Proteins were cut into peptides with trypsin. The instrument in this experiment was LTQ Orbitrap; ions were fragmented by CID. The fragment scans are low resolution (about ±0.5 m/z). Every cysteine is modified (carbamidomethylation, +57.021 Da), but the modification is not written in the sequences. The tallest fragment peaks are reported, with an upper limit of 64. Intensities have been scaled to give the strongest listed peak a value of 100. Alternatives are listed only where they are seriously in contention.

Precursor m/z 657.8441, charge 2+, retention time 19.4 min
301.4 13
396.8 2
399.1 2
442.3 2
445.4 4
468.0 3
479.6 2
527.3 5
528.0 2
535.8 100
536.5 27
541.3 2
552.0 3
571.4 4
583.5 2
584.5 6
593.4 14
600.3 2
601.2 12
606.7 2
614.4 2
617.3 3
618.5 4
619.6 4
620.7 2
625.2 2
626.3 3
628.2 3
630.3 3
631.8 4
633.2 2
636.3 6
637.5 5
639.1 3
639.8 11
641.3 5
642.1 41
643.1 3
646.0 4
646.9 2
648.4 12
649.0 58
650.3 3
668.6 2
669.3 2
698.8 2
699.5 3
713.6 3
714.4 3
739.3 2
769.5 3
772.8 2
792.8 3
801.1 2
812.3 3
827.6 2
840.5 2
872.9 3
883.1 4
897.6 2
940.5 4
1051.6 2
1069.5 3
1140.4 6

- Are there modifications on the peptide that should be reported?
  Negative.

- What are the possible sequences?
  {"EDLGALDRAQAR": "99%"}

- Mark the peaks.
  - 535.8: y10^2+
- 649.0: precursor-H2O^2+
- 593.4: y11^2+
- 601.2: y5
- 1140.4: b11
- 940.5: y9-NH3
- 812.3: y7-NH3
- 1069.5: b10

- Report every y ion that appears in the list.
  y5, y10 and y11.